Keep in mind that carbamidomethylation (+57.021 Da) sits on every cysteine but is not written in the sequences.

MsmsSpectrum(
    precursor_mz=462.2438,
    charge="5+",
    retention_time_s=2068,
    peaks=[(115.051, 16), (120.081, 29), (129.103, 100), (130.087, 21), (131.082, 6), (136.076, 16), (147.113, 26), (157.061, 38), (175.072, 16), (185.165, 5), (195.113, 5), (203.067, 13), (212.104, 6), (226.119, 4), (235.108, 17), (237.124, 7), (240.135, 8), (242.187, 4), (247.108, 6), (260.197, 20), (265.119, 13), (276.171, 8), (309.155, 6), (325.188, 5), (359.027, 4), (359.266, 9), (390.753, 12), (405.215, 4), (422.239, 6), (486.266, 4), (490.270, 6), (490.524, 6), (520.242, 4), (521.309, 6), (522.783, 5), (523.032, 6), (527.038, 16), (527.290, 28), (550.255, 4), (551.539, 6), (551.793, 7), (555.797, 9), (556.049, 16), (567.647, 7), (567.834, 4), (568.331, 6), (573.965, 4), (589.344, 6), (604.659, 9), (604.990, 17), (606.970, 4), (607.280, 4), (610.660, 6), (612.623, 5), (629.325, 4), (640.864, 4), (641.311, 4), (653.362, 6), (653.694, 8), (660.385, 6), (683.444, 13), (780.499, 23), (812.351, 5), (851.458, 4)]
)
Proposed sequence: SDFKEYEKEQDKPPNLVLK, almost certain, 99%
Elemental formula: C104H163N25O34
Calculated mass: 2306.1794 Da
Share of listed intensity explained: 54%
Backbone bonds with an ion: 11 of 18
Observed mass: 2306.183 Da
Order not shown by the fragments: S1-D2, Y6-K8, E9-K12, P14-N15
What each peak is:
120.081  Imm-F
129.103  y(1)-H2O+
130.087  y(1)-NH3+
136.076  Imm-Y
147.113  y(1)+
175.072  a(2)+
203.067  b(2)+
242.187  y(2)-H2O+
260.197  y(2)+
309.155  int. PPN
325.188  int. PNL
359.266  y(3)+
390.753  y(7)++
405.215  int. FKE
422.239  int. PPNL
520.242  int. DFKE
521.309  int. PPNLV
550.255  int. KEYE
567.647  y(14)+++
567.834  y(10)-NH3++
607.280  b(5)+
610.660  y(15)+++
612.623  b(15)+++
640.864  y(11)++
653.362  y(16)+++
653.694  y(16)+++ isotope
683.444  y(6)+
780.499  y(7)+

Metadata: Origin (species): Homo sapiens. The proteins were cleaved with trypsin. Fragmented by HCD.